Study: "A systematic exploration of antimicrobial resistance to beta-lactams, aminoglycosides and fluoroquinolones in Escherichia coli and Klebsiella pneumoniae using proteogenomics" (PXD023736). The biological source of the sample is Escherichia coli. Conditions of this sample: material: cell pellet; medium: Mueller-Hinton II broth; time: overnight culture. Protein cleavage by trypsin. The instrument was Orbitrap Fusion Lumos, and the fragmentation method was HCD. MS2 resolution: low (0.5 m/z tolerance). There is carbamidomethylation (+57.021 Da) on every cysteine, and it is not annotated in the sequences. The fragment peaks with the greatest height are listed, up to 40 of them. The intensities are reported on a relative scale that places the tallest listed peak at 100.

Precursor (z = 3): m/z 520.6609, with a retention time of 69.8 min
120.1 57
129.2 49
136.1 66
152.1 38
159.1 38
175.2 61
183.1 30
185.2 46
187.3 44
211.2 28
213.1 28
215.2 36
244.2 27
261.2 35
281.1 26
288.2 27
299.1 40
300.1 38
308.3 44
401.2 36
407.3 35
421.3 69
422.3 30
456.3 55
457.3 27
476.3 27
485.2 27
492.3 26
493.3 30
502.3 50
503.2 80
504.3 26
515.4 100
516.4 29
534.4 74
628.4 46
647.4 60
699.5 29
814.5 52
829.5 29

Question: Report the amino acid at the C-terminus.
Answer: Residue: arginine (R).

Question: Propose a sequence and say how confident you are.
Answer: AVHLLIVDALNLIR (99%)

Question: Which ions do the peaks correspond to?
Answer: 175.2 = y1, 211.2 = b4++, 288.2 = y2, 308.3 = b3, 401.2 = y3, 421.3 = b4, 515.4 = y4, 534.4 = b5, 628.4 = y5, 647.4 = b6, 699.5 = y6, 814.5 = y7

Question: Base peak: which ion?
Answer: Ion: y4. m/z: 515.4. Corresponds to the last 4 residues (NLIR), charge 1+.

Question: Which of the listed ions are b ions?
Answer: b3, b4, b5 and b6.